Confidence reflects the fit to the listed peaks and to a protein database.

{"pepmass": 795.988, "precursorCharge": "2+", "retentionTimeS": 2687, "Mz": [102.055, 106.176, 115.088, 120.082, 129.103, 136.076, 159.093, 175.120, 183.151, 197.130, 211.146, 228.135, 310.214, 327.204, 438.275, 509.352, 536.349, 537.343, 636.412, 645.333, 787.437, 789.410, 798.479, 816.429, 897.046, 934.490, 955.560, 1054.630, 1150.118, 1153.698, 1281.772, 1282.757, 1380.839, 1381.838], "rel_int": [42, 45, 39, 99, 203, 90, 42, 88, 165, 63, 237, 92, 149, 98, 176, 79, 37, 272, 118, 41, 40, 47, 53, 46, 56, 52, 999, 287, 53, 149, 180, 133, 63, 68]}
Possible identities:
#1 PLVQVVPAGITEIVR	0.90
PTMs: none
Molecular formula: C73H127N19O20
Matched intensity: 74%
Bond coverage: 6 of 14
Source protein: DsrE/DsrF-like family (DEACI_1552, A0A8S0W884)
Termini: one end was not made by the enzyme
Order not shown by the fragments: P1-L2, P7-V14
Annotation:
mz,ion
955.560,y9
1054.630,y10
537.343,b5
211.146,b2
1281.772,y12
438.275,b4
183.151,a2
310.214,b3
1153.698,y11
636.412,b6
327.204,int VQV
228.135,int VQ
175.120,y1
1381.838,y13 13C
1380.839,y13
197.130,int VP
102.055,imm E

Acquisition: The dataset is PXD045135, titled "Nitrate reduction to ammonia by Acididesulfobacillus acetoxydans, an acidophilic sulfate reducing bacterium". Species: Acididesulfobacillus acetoxydans. The sample: strain: DSM 29876; material: cells; medium: anoxic basal medium with glycerol and yeast extract; time: mid-exponential phase; treatment: nitrate as electron acceptor (20 mM nitrate). enzyme=trypsin. The fragmentation method was HCD, and the measurements were made on Orbitrap Exploris 480.